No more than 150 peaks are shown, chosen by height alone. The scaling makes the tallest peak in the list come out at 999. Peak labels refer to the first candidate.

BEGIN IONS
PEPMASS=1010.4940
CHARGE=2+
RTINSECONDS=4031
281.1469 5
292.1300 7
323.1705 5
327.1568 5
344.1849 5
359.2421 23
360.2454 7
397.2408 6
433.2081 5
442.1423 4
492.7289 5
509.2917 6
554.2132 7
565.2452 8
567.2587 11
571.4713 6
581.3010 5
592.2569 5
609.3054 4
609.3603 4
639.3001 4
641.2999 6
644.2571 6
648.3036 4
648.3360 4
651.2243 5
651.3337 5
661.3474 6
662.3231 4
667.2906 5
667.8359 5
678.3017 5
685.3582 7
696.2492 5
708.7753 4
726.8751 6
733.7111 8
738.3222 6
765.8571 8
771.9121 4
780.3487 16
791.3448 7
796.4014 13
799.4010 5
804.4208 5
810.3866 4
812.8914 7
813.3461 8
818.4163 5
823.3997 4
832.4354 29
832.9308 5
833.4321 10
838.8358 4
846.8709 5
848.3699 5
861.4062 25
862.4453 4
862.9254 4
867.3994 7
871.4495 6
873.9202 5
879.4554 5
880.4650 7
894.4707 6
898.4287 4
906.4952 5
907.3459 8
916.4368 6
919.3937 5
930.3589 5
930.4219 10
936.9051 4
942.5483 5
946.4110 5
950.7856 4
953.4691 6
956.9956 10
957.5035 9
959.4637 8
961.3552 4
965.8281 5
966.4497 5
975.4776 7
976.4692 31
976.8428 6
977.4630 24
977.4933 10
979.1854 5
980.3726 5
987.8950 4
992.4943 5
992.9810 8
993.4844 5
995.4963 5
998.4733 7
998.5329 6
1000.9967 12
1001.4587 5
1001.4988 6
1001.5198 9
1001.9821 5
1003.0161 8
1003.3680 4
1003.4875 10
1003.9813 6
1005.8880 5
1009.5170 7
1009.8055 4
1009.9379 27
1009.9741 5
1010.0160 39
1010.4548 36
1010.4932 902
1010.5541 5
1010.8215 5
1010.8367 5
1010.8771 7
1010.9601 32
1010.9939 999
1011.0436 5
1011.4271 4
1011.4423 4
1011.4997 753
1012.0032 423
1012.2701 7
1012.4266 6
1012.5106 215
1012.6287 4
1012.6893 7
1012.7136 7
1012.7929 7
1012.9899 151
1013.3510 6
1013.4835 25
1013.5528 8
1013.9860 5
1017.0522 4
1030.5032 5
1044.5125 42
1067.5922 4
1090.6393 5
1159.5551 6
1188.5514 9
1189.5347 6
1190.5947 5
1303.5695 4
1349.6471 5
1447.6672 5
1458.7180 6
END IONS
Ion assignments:
m/z 359.2421: y_3
m/z 360.2454: y_3 13C
m/z 592.2569: b_5
m/z 685.3582: y_6
m/z 796.4014: y_13^2+
m/z 832.4354: y_7
m/z 833.4321: y_7 13C
m/z 916.4368: y_15-H2O^2+
m/z 930.4219: y_8-NH3
m/z 959.4637: b_8-NH3
m/z 966.4497: y_16-NH3^2+
m/z 976.4692: b_8
m/z 1001.9821: parent-NH3^2+
m/z 1010.4932: parent^2+
m/z 1044.5125: y_9
m/z 1159.5551: y_10
m/z 1188.5514: b_10
Peptide: AVEEYLRDPDFNPDAIR, 90%
Molecular formula: C89H134N24O30
Monoisotopic mass: 2018.9698 Da
Error: +1.8 ppm
Observed mass: 2018.973 Da
Stretches of unproven order: A1-E4, L6-R7, P9-D10, N12-D14, A15-R17

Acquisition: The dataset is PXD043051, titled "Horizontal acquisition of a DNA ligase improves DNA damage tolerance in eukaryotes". The analysed material came from Adineta vaga. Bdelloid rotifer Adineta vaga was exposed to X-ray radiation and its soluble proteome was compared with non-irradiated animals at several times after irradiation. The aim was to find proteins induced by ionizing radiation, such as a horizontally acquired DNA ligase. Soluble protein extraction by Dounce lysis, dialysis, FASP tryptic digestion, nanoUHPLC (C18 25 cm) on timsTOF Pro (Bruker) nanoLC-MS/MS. Sample conditions: material: whole animal soluble protein extract. Protease used: trypsin. Acquisition was done on timsTOF Pro.